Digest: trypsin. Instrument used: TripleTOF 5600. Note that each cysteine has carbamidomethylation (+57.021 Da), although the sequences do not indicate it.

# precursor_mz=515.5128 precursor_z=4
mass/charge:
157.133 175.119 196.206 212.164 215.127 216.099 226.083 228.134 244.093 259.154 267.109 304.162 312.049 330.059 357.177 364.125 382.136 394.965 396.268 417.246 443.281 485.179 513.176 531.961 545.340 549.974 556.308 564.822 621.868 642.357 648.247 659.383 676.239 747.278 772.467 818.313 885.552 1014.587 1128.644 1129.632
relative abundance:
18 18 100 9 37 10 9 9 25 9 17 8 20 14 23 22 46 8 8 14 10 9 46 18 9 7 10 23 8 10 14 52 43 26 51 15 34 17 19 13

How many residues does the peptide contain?
It has 17 residues.

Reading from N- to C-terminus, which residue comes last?
Arginine, written R.

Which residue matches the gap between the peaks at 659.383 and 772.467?
Here the gap is 113.084, a match for leucine or isoleucine (L/I) with its residue mass of 113.084.

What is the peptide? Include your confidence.
HEDMYAAINELINKLER (confident, 99%)

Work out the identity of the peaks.
175.119	y_1
304.162	y_2
417.246	y_3
545.340	y_4
659.383	y_5
772.467	y_6
885.552	y_7
443.281	y_7²⁺
1014.587	y_8
1128.644	y_9
564.822	y_9²⁺
267.109	b_2
382.136	b_3
513.176	b_4
676.239	b_5
747.278	b_6
818.313	b_7
642.357	y_5-NH3
556.308	y_9-NH3²⁺
364.125	b_3-H2O
485.179	a_4
648.247	a_5
216.099	int. NE-CO
226.083	int. NE-H2O
228.134	int. IN
244.093	int. NE
357.177	int. INE

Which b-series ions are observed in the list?
b2, b3, b4, b5, b6 and b7.

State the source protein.
YhbH sigma 54 modulator (yfiA, A6TCK4), residues 65 to 81.